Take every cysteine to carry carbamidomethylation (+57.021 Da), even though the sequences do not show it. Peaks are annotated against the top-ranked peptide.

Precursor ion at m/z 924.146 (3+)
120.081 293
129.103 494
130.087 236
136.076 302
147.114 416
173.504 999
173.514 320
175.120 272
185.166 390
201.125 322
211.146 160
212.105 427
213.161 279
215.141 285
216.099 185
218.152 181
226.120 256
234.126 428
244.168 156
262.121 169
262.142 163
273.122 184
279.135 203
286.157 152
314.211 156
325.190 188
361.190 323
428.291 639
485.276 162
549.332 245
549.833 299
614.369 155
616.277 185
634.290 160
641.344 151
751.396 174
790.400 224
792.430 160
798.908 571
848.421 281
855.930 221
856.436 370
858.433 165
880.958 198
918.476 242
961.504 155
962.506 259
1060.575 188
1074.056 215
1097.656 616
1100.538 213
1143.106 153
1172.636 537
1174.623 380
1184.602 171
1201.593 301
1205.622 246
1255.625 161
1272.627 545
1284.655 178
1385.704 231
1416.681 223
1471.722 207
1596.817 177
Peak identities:
147.114	y1 +K
262.142	y2 +D
858.433	y8
1100.538	y10 +NQ
1201.593	y11 +T
1272.627	y12 +A
1596.817	y15 +PNI
798.908	y15²⁺
855.930	y16²⁺ +N
634.290	b5
848.421	b7 +TI
961.504	b8 +L
1060.575	b9 +V
1174.623	b10 +N
1385.704	b12 +PN
129.103	y1-H2O
130.087	y1-NH3
790.400	y15-NH3²⁺
616.277	b5-H2O
918.476	precursor-NH3³⁺
325.190	int. PNI
120.081	imm(F)
856.436	y16²⁺ iso1
ID: EDNKFTILVNPNIATNQTSHSLADK
Assignment confidence: high, 99%
Bond coverage: 12 of 24; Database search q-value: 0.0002; Protein: Carbamoyl phosphate synthase arginine-specific large chain (CPA2, P03965); Location: 60-84; Precursor neutral mass: 2769.416 Da; Residues the ladder does not order: E1-F5, T6-I7, P11-N12, N16-Q17, T18-A23

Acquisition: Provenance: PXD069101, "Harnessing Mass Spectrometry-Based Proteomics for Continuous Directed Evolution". The sample material stems from Saccharomyces cerevisiae. Experimental condition: method: nano C18 LC, Orbitrap Fusion DDA, label-free. Proteins were subjected to digestion with trypsin. Fragmentation was carried out by HCD.